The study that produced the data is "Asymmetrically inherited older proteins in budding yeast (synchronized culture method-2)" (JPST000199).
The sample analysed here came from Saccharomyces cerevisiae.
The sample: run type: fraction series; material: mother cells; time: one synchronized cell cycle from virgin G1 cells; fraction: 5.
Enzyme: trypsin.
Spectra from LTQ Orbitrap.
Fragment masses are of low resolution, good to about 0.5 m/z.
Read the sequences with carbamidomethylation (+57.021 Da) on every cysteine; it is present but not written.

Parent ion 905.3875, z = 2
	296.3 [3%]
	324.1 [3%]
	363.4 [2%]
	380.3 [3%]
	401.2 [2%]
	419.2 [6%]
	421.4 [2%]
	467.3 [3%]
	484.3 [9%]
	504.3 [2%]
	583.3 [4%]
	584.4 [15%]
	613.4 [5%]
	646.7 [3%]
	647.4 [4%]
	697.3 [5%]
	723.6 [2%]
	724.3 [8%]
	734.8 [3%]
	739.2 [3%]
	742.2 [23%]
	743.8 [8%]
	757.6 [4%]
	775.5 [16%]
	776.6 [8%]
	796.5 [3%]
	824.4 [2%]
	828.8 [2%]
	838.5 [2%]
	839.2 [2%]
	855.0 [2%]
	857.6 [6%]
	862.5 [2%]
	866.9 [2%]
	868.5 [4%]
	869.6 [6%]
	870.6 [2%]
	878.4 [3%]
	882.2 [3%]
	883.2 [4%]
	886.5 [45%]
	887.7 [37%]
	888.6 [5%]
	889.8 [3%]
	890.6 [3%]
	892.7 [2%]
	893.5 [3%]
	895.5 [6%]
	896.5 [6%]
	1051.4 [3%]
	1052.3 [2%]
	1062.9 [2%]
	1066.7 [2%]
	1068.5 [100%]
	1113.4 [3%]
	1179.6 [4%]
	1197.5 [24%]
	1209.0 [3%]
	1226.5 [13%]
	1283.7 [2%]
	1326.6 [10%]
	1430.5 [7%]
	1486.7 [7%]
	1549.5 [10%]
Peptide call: CYCEEPNCIGFLGGK[Label:13C(6)]
Reliability: 99%
Alternative assignments: none in contention
Modifications: a heavy SILAC label on K15 | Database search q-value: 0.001 | From protein: Histone-lysine N-methyltransferase, H3 lysine-36 specific (SET2, P46995) | Location: 248-262 | Protein's organism: Saccharomyces cerevisiae | Measured neutral mass: 1808.760 Da | Stretches of unproven order: C1-Y2, G10-F11, L12-K15
Assigned peaks: 380.3 y4; 584.4 y6; 697.3 y7; 857.6 y8; 1068.5 y10; 1197.5 y11; 1326.6 y12; 1486.7 y13; 743.8 y13^2; 324.1 b2; 484.3 b3; 613.4 b4; 742.2 b5; 839.2 b6; 1113.4 b8; 1226.5 b9; 1430.5 b11; 1179.6 y11-18; 724.3 b5-18